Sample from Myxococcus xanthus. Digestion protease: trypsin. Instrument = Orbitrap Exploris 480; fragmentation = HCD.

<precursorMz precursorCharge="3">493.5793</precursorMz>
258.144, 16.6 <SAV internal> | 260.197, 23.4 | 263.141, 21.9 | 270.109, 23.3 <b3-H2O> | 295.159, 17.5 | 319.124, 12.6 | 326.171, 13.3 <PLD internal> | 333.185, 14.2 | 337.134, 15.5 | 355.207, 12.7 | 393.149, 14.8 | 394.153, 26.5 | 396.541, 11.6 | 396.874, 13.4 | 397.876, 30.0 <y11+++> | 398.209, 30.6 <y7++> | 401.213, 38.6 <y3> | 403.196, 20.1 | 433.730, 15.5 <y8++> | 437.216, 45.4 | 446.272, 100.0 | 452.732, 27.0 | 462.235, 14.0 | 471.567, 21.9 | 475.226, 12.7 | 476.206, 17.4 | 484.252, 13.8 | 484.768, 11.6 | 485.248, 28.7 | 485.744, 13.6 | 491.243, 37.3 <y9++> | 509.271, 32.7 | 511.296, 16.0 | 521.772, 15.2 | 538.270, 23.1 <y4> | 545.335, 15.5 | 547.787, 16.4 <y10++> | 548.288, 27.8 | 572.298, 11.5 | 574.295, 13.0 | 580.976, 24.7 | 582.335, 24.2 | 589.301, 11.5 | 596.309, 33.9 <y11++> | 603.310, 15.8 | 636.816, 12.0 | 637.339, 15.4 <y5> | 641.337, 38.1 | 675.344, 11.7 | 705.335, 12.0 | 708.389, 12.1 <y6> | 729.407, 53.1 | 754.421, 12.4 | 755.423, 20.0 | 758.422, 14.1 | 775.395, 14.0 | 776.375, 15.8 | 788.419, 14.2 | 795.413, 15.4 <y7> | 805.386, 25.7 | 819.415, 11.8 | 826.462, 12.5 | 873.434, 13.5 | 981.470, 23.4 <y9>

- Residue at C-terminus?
  R = arginine.

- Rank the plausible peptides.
  - GTEPLDASAVHPER	very high, 99%